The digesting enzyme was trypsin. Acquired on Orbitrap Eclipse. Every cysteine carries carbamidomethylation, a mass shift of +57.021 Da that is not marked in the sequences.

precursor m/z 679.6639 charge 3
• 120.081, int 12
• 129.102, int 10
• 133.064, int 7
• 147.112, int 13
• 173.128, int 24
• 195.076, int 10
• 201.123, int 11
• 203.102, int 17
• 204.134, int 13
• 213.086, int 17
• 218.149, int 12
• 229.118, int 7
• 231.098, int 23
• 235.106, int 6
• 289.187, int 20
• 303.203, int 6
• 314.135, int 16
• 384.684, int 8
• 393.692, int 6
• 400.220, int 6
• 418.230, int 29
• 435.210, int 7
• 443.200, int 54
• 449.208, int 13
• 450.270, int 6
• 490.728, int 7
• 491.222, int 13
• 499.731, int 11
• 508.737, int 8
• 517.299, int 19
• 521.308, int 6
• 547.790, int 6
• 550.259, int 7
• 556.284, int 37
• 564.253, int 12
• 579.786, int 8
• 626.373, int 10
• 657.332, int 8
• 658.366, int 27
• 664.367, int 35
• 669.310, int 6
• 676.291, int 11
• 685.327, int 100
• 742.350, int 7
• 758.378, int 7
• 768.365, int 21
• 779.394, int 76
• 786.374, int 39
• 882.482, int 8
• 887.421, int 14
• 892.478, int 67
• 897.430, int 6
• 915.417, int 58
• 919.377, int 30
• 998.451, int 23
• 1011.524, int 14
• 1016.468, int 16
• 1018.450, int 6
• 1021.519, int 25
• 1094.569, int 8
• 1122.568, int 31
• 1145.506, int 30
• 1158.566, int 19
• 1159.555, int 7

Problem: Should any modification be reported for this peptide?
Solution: No reportable modification.

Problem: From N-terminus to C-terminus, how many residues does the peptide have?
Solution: It contains 18 residues.

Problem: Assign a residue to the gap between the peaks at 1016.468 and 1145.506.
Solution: A gap of 129.038 fits glutamate (E), residue mass 129.043.

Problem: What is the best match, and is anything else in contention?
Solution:
1) RGNDLETETELDFVEAAK (confidence 99%)

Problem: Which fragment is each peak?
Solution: 120.08 Imm-F | 129.10 y1-H2O | 147.11 y1 | 201.12 y2-NH3 | 203.10 int(ET-CO) | 213.09 int(ET-H2O) | 218.15 y2 | 229.12 int(DL) | 231.10 int(ET) | 289.19 y3 | 384.68 b7-H2O²⁺ | 393.69 b7²⁺ | 400.22 y4-H2O | 418.23 y4 | 443.20 b4 | 449.21 b8-H2O²⁺ | 499.73 b9-H2O²⁺ | 508.74 b9²⁺ | 517.30 y5 | 556.28 b5 | 564.25 b10-H2O²⁺ | 657.33 a6 | 664.37 y6 | 685.33 b6 | 758.38 a7 | 768.37 b7-H2O | 779.39 y7 | 786.37 b7 | 887.42 a8 | 892.48 y8 | 915.42 b8 | 998.45 b9-H2O | 1016.47 b9 | 1021.52 y9 | 1122.57 y10 | 1145.51 b10

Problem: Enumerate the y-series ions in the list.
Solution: y1, y2, y3, y4, y5, y6, y7, y8, y9 and y10.

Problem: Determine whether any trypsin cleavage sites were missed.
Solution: Yes, 1: after R1.